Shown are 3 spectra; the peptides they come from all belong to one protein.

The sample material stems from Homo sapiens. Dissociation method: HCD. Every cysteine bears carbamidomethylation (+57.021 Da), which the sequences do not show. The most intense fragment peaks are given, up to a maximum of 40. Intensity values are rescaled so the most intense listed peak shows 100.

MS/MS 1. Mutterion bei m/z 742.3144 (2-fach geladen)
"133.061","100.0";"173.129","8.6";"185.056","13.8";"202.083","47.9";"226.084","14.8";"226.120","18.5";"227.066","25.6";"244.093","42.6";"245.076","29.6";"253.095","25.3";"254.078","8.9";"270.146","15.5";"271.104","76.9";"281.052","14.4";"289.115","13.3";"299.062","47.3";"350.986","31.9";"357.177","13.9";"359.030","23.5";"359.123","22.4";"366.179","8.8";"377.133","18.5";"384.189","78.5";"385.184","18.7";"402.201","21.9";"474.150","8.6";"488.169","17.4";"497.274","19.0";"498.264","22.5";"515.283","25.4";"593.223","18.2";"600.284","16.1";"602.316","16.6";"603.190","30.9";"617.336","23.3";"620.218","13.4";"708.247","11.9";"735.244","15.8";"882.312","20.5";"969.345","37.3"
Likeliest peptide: NSSLLSFDNEDEN [0.99]
Annotated peaks:
* 133.061 = y1
* 185.056 = b2-17
* 202.083 = b2
* 244.093 = y2-18
* 245.076 = y2-17
* 271.104 = b3-18
* 289.115 = b3
* 359.123 = y3-18
* 377.133 = y3
* 384.189 = b4-18
* 402.201 = b4
* 474.150 = internal DNED
* 488.169 = y4-18
* 497.274 = b5-18
* 515.283 = b5
* 602.316 = b6
* 603.190 = y5-17
* 620.218 = y5
* 735.244 = y6
* 882.312 = y7
* 969.345 = y8

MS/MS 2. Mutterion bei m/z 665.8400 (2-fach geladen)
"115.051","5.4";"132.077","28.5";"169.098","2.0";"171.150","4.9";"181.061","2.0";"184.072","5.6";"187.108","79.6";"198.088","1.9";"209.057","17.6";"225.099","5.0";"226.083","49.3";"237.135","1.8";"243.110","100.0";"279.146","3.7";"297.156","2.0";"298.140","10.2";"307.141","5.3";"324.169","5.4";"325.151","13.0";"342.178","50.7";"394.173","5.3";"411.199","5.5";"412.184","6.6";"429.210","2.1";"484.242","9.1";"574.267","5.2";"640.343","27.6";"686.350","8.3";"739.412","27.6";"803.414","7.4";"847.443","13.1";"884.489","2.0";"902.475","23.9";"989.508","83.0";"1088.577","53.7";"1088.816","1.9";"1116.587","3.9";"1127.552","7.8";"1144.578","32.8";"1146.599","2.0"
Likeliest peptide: NQVSYVRPAEPA [0.99]
Annotated peaks:
* 169.098 = y2-18
* 187.108 = y2
* 225.099 = b2-18
* 226.083 = b2-17
* 243.110 = b2
* 298.140 = y3-18
* 324.169 = b3-18
* 325.151 = b3-17
* 342.178 = b3
* 411.199 = b4-18
* 412.184 = b4-17
* 429.210 = b4
* 484.242 = y5
* 574.267 = b5-18
* 640.343 = y6
* 739.412 = y7
* 847.443 = b7
* 902.475 = y8
* 989.508 = y9
* 1088.577 = y10
* 1116.587 = a10
* 1127.552 = b10-17
* 1144.578 = b10

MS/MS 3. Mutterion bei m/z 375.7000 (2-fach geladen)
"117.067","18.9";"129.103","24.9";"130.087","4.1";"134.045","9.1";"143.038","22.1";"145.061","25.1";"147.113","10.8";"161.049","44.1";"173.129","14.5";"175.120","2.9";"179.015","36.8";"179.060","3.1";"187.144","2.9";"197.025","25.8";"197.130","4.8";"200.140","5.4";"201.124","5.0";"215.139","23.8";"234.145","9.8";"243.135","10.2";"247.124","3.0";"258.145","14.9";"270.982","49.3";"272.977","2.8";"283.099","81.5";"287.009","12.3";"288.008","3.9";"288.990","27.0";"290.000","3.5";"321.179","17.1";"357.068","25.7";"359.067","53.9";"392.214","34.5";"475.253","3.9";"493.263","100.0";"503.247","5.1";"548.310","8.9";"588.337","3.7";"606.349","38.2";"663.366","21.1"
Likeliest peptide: SGLTASSK [0.90]
Annotated peaks:
* 117.067 = a2
* 129.103 = y1-18
* 130.087 = y1-17
* 145.061 = b2
* 147.113 = y1
* 234.145 = y2
* 258.145 = b3
* 321.179 = y3
* 392.214 = y4
* 475.253 = y5-18
* 493.263 = y5
* 588.337 = y6-18
* 606.349 = y6
* 663.366 = y7

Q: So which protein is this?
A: Uncharacterized protein KIAA1143 (KIAA1143, Q96AT1).

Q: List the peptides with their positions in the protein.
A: NQVSYVRPAEPA (5-16), SGLTASSK (110-117), NSSLLSFDNEDEN (141-153).

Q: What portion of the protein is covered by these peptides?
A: Together they cover 33 out of 154 residues (21%).